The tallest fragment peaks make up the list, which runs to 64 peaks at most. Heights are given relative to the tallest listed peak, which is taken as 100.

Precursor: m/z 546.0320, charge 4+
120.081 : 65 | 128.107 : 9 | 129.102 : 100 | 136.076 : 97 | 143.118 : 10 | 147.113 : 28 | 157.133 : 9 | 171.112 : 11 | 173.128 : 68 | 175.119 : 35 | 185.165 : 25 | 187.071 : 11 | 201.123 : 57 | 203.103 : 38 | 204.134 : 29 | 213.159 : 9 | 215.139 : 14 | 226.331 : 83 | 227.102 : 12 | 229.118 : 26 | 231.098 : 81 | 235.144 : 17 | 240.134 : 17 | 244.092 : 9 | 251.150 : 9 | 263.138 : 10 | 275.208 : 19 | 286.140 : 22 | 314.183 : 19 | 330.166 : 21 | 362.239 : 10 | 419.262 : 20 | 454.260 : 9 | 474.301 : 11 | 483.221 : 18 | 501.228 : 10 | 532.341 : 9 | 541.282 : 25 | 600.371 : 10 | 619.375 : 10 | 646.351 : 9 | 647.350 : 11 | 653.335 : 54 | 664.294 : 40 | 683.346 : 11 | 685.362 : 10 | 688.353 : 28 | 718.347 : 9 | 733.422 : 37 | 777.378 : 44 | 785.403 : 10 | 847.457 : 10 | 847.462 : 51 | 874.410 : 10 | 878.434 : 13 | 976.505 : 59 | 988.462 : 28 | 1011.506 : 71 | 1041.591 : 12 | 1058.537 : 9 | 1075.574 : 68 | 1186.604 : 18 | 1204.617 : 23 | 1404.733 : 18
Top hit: EKGADYLVTEVENGGSLGSKK - firm
Mass error: +1.3 ppm
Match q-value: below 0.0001
Annotation: y1 (147.11) | y2 (275.21) | y3 (362.24) | y4 (419.26) | y5 (532.34) | y6 (619.38) | y8 (733.42) | y9 (847.46) | y10 (976.51) | y11 (1075.57) | y12 (1204.62) | y13 2+ (653.34) | y14 (1404.73) | b5 (501.23) | b6 (664.29) | b7 (777.38) | y1-H2O (129.10) | y12-H2O (1186.60) | b2-H2O (240.13) | b5-H2O (483.22) | internal GAD (244.09) | internal VTE (330.17) | Imm-Y (136.08)

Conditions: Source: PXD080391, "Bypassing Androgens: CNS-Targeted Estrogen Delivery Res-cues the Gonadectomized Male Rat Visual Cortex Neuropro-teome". The origin of the sample is Rattus norvegicus. Sample conditions: strain: Brown Norway; material: visual cortex; treatment: orchiectomy. Digestion protease: trypsin. Instrument used: Orbitrap Exploris 480.